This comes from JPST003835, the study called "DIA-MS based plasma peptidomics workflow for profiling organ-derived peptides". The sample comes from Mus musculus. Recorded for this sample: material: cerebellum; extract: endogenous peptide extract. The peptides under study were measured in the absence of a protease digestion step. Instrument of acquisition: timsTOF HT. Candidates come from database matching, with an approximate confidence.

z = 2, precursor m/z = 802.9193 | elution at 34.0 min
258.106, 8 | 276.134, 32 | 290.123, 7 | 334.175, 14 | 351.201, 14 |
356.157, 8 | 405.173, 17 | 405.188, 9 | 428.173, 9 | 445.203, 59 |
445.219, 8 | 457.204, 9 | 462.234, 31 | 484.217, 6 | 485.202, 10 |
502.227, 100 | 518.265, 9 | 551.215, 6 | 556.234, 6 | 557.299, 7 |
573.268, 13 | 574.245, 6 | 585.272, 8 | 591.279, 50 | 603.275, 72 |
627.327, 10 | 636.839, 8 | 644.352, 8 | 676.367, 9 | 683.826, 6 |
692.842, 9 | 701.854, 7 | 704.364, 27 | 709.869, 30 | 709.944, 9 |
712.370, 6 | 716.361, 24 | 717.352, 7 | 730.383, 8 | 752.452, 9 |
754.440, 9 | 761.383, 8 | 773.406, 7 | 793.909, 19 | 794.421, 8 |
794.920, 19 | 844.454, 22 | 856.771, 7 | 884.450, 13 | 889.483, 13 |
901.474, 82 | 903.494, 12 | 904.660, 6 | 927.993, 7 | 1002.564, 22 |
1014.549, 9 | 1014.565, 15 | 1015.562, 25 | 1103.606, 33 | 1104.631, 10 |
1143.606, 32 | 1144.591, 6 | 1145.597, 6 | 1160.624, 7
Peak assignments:
ion	m/z
FQ internal	276.134
b3	334.175
GPSN internal	356.157
y4-NH3	428.173
y4	445.203
b4	462.234
y5-H2O	484.217
y5-NH3	485.202
y5	502.227
FQEL internal	518.265
b5-H2O	573.268
b5-NH3	574.245
y6-H2O	585.272
b5	591.279
y6	603.275
y12-H2O^2	627.327
a6	676.367
b6	704.364
y13^2	709.869
y7	716.361
b7	761.383
prec-H2O^2	793.909
y8	844.454
y9-NH3	884.450
b8	889.483
y9	901.474
b9	1002.564
y10	1014.565
b10	1103.606
y11	1143.606
b11	1160.624
Top hit: SVFQELGKLTGPSNQ
Confidence: 99%
Lower-ranked matches: -
Calculated mass: 1603.8206 Da
Precursor mass error: +2.2 ppm
Intensity explained: 72%
Bonds covered: 10 of 14
Source protein: Secretogranin-2 (Scg2, Q03517)
Taxon: Mus musculus
Observed mass: 1603.824 Da